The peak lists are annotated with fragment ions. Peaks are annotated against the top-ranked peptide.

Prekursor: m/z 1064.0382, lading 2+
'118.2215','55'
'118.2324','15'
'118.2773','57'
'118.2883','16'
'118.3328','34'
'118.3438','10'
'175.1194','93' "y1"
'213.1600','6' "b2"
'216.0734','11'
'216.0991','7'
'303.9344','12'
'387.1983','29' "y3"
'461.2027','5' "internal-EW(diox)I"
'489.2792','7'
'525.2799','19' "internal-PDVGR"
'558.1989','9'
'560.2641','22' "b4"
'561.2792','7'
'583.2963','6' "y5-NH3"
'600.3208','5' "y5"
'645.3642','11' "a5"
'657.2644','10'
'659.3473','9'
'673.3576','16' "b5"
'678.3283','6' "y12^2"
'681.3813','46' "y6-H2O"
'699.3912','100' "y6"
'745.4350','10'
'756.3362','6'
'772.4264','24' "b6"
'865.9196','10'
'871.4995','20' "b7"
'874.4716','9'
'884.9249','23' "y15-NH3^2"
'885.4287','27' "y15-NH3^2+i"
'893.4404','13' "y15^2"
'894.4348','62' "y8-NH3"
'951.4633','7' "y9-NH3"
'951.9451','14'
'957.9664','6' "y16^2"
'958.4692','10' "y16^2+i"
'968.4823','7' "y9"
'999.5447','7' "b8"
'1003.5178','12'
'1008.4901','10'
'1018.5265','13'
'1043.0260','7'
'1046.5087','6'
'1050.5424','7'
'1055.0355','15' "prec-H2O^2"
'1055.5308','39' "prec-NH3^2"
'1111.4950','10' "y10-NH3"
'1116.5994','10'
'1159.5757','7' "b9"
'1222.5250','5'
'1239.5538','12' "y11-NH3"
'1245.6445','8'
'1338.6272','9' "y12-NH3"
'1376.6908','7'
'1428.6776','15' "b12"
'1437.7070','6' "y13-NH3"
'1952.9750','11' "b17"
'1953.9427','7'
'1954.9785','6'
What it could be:
1. LVEW(diox)IVVQC(cam)GPDVGRPDR - 0.90
Molecular formula: C92H147N27O29S | Precursor mass error: +1.9 ppm | Share of listed intensity explained: 63% | Bond coverage: 12 of 17 | Protein match: Transgelin (Tagln, P37804) | Residues: 30-47 | Organism: Mus musculus | Residues the ladder does not order: L1-V2, G10-D12, G14-R15, P16-D17

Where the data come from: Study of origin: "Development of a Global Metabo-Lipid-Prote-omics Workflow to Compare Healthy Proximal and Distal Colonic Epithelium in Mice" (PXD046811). The sample analysed here came from Mus musculus. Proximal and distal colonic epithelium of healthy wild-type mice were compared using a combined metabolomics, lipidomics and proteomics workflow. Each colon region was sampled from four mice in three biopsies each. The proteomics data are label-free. Recorded for this sample: genotype: wild type; health: healthy. Protease for the digest: trypsin. MS instrument: Q Exactive HF-X | fragmentation: HCD.